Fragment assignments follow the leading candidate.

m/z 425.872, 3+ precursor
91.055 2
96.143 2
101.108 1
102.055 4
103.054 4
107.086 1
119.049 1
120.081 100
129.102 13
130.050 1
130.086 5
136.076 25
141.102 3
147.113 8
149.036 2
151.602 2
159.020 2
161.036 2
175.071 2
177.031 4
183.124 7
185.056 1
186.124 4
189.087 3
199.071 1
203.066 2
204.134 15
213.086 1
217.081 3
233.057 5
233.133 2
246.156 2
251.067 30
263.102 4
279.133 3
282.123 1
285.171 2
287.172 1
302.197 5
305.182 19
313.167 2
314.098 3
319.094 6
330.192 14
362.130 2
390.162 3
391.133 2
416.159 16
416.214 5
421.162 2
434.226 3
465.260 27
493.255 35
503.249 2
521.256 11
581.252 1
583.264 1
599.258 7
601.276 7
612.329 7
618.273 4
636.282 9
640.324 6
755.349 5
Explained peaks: y1 +K = 147.113 | y2 +G = 204.134 | y3 +T = 305.182 | y4 +E = 434.226 | y5 +S = 521.256 | y6 +D = 636.282 | b1 +[Delta:H(2)C(2)]-R = 183.124 | b2 +F = 330.192 | b3 +Y = 493.255 | b4 +F = 640.324 | b5 +D = 755.349 | y1-H2O = 129.102 | y1-NH3 = 130.086 | y2-H2O = 186.124 | y3-H2O = 287.172 | y4-H2O = 416.214 | y5-H2O = 503.249 | y6-H2O = 618.273 | b2-NH3 = 313.167 | a2 = 302.197 | a3 = 465.260 | a4 = 612.329 | int DS-CO = 175.071 | int DS-H2O = 185.056 | int SE-CO = 189.087 | int SE-H2O = 199.071 | int DS = 203.066 | int SE = 217.081 | int FD = 263.102 | imm K = 101.108 | imm E = 102.055 | imm F = 120.081 | imm Y = 136.076
Possible peptides:
* [Delta:H(2)C(2)]-RFYFDSETGK (90%)
Modified residues: an acetaldehyde adduct on the N-terminus | Intensity explained: 74% | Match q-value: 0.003 | Neutral mass: 1274.594 Da | Residues the ladder does not order: none

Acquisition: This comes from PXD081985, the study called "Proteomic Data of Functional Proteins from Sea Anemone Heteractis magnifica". Sample conditions: organism: Heteractis magnifica; material: tentacle tissue. The protein sample was treated with trypsin for digestion. Recorded with HCD fragmentation (instrument: Q Exactive).